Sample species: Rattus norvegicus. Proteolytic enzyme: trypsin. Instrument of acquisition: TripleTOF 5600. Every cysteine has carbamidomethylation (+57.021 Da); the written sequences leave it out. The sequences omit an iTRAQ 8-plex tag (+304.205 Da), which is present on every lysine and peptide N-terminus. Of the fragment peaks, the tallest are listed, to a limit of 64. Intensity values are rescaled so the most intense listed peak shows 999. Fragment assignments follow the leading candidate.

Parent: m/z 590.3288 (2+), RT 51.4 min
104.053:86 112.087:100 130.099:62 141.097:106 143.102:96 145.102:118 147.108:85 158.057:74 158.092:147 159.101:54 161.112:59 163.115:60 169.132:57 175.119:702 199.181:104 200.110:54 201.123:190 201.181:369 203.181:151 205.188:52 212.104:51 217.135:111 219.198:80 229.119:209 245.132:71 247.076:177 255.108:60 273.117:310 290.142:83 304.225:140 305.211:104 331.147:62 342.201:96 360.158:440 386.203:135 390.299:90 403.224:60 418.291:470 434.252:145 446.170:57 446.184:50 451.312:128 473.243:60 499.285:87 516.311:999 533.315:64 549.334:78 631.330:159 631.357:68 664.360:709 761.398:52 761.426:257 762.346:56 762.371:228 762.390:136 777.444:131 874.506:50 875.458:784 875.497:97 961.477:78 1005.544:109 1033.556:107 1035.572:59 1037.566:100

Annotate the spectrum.
175.119: y_1 +R, 290.142: y_2 +D, 403.224: y_3 +L, 516.311: y_4 +L, 631.330: y_5 +D, 762.390: y_6 +M, 418.291: b_1 +L, 549.334: b_2 +M, 664.360: b_3 +D, 777.444: b_4 +L, 1005.544: b_6 +LD, 158.092: y_1-NH3, 273.117: y_2-NH3, 386.203: y_3-NH3, 499.285: y_4-NH3, 390.299: a_1, 201.123: int(DL-CO), 229.119: int(DL), 342.201: int(DLL), 360.158: int(MDL), 473.243: int(MDLL), 104.053: Imm-M, 112.087: Imm-R-NH3, 305.211: whole tag

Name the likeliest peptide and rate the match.
LMDLLDR
Est. probability: 99%

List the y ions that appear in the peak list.
y1, y2, y3, y4, y5 and y6.

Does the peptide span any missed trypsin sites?
No missed sites.